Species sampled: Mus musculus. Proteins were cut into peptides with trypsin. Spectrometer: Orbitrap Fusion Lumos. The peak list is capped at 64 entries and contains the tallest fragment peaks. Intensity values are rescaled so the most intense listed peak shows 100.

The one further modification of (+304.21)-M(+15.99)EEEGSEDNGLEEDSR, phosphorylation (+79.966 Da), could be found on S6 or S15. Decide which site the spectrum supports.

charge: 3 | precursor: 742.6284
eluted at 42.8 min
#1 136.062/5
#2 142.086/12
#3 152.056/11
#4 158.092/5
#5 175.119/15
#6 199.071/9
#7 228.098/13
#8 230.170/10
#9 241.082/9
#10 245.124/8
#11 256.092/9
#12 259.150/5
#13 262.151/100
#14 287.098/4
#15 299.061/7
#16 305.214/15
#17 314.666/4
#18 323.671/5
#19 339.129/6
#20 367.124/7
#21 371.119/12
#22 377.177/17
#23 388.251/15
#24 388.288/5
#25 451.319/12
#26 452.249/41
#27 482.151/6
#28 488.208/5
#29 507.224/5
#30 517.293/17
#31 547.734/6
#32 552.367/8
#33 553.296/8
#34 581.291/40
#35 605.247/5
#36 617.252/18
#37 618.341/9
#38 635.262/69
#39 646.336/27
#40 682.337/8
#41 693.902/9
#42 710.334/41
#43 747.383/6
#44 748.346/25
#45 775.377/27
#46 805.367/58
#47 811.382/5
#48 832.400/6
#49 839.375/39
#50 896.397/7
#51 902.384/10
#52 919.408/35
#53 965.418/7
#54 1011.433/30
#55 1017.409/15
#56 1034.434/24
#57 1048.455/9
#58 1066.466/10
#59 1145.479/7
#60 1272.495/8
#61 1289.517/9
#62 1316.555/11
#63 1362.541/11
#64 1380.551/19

(+304.21)-M(+15.99)EEEGS(+79.97)EDNGLEEDSR, with S6 as the site. Looking at y2 at 262.151, y5 at 635.262 and y7 at 805.367, the match is with S6, not with S15.

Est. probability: 0.99
Peaks accounted for: [(262.15, "y2"), (635.26, "y5"), (805.37, "y7"), (452.25, "b1"), (710.33, "b3"), (581.29, "b2"), (839.38, "b4"), (919.41, "y8"), (646.34, "b3-CH4SO"), (775.38, "b4-CH4SO"), (748.35, "y6"), (1034.43, "y9"), (1380.55, "b10-H3PO4"), (617.25, "y5-H2O"), (377.18, "y3"), (517.29, "b2-CH4SO"), (175.12, "y1"), (305.21, "cleaved tag"), (1017.41, "y9-NH3"), (902.38, "y8-NH3"), (1289.52, "y12-H3PO4"), (682.34, "a3"), (553.30, "a2"), (245.12, "y2-NH3"), (965.42, "b6-H3PO4"), (896.40, "b5"), (832.40, "b5-CH4SO"), (158.09, "y1-NH3"), (811.38, "a4"), (488.21, "y4-H2O"), (287.10, "int DNG")]